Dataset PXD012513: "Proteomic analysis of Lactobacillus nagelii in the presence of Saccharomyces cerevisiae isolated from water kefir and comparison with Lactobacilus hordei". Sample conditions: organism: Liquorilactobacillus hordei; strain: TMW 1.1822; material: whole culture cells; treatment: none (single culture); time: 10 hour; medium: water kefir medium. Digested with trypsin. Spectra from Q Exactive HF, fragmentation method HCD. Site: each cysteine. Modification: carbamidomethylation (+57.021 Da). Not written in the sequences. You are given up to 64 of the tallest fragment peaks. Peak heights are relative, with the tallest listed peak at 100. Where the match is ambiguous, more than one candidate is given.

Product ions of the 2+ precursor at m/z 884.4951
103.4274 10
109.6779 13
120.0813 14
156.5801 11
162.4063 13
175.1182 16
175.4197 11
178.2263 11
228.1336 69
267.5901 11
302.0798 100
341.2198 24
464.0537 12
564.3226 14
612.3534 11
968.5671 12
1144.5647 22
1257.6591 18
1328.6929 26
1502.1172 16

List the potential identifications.
LNIVALNELSHLFER, probability 99%

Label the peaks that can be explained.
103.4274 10 unassigned
109.6779 13 unassigned
120.0813 14 imm. F
156.5801 11 unassigned
162.4063 13 unassigned
175.1182 16 y1
175.4197 11 unassigned
178.2263 11 unassigned
228.1336 69 b2
267.5901 11 unassigned
302.0798 100 unassigned
341.2198 24 b3
464.0537 12 unassigned
564.3226 14 y4
612.3534 11 unassigned
968.5671 12 unassigned
1144.5647 22 y9
1257.6591 18 y10
1328.6929 26 y11
1502.1172 16 unassigned

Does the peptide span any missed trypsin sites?
Count: 0.

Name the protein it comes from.
ATP-dependent DNA helicase (BSQ49_01095, A0A3S6QM28, Liquorilactobacillus hordei), residues 741 to 755.